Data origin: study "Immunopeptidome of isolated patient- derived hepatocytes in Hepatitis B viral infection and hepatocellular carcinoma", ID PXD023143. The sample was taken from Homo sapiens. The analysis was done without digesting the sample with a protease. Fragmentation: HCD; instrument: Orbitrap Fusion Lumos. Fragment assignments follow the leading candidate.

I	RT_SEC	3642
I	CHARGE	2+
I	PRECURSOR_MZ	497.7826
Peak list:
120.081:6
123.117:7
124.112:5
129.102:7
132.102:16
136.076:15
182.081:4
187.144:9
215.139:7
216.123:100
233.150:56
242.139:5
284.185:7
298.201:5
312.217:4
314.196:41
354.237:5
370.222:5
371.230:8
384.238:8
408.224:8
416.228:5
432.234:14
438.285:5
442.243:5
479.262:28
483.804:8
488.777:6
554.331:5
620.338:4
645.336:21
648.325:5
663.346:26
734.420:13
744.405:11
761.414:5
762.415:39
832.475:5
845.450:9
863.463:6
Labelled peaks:
- y2, 233.150
- b8, 762.415
- b5, 479.262
- b7, 663.346
- b7-H2O, 645.336
- y1, 132.102
- b9++, 432.234
- a8, 734.420
- b8-H2O, 744.405
- b9-H2O, 845.450
- b4, 408.224
- y2-H2O, 215.139
- p-H2O++, 488.777
- b9, 863.463
Rank 1: [Gln->pyro-Glu]-QPKAAPSVTL (near certain)
Modified residues: cyclisation to pyroglutamate on the N-terminus | Molecular formula: C45H75N11O14 | Calculated mass: 993.5495 Da | Explained intensity: 47% | Precursor neutral mass: 993.551 Da